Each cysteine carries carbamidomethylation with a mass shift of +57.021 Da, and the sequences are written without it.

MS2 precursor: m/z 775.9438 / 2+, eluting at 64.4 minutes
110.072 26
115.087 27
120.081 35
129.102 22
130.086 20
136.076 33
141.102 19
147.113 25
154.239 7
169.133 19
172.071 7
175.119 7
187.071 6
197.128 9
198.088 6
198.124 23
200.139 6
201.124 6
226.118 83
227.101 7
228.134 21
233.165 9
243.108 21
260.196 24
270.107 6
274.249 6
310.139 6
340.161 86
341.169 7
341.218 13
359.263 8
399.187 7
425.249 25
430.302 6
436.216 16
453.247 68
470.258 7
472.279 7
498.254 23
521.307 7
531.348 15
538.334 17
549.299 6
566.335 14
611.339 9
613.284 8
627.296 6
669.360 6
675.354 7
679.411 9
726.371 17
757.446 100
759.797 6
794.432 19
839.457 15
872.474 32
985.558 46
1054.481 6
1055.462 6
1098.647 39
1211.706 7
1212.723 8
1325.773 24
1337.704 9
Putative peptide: PQNLLLDPETAVLK
ID confidence: secure, 99%
Alternatives: n/a
Modifications: none
Calculated mass: 1549.8716 Da
Intensity explained: 70%
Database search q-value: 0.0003
Neutral mass: 1549.873 Da
Order not fixed by the main ion series: P1-Q2, P8-E9
Explained peaks: y1-H2O+ (129.10), y1-NH3+ (130.09), y1+ (147.11), a2+ (198.12), int NL-CO (200.14), b2+ (226.12), int PE (227.10), int NL (228.13), int QN (243.11), y2+ (260.20), b3+ (340.16), int NLL (341.22), y3+ (359.26), int PETA (399.19), a4+ (425.25), y4+ (430.30), b4-NH3+ (436.22), b4+ (453.25), int PETAV (498.25), y5+ (531.35), a5+ (538.33), b5-NH3+ (549.30), b5+ (566.34), int PETAVL (611.34), b6+ (679.41), y7+ (757.45), b7+ (794.43), y8+ (872.47), y9+ (985.56), y10+ (1098.65), y11+ (1211.71), y12+ (1325.77)

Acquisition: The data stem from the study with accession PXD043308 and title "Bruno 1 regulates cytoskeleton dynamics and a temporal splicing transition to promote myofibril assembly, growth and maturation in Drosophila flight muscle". Organism of origin: Drosophila melanogaster. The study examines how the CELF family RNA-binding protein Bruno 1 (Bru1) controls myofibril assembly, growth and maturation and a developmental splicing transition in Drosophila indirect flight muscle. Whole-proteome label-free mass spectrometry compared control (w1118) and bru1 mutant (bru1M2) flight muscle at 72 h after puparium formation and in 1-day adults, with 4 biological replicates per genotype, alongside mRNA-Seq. The sample: material: flight muscle. The digestion used trypsin. Recorded with HCD fragmentation (instrument: Q Exactive HF).